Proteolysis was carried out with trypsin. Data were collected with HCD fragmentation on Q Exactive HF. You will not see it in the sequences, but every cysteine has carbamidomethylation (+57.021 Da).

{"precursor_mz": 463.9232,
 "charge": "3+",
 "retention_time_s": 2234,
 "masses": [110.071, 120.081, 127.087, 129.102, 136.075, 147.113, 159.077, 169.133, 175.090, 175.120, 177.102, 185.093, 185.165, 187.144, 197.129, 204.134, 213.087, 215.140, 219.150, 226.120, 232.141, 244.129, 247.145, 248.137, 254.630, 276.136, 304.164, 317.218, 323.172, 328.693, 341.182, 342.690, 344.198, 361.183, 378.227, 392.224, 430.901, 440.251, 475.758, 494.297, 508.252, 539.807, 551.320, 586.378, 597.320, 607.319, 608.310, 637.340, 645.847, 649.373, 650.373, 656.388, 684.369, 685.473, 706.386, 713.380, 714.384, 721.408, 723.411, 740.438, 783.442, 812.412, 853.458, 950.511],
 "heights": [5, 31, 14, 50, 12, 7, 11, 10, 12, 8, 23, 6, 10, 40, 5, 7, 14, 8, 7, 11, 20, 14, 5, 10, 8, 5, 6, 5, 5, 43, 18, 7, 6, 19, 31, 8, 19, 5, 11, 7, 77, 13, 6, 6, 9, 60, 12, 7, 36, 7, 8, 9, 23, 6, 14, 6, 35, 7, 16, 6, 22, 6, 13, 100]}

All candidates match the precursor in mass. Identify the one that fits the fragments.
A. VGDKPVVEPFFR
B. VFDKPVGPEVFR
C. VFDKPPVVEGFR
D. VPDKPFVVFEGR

D fits best. Compare the matched b and y ions: 2 for A, 3 for B, 12 for C and 20 for D.

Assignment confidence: 99%
Labelled peaks: y1 175.120 | y2 232.141 | y3 361.183 | y4 508.252 | y4++ 254.630 | y5 607.319 | y5++ 304.164 | y6 706.386 | y7 853.458 | y8 950.511 | y8++ 475.758 | y9++ 539.807 | y10++ 597.320 | y11++ 645.847 | y11+++ 430.901 | b2 197.129 | b4 440.251 | b6 684.369 | b6++ 342.690 | b7 783.442 | b7++ 392.224 | y11-NH3++ 637.340 | a2 169.133 | internal PD-CO 185.093 | internal PD 213.087 | internal FV-CO 219.150 | internal DK 244.129 | internal FV 247.145 | internal PDK 341.182 | internal PFV 344.198 | imm F 120.081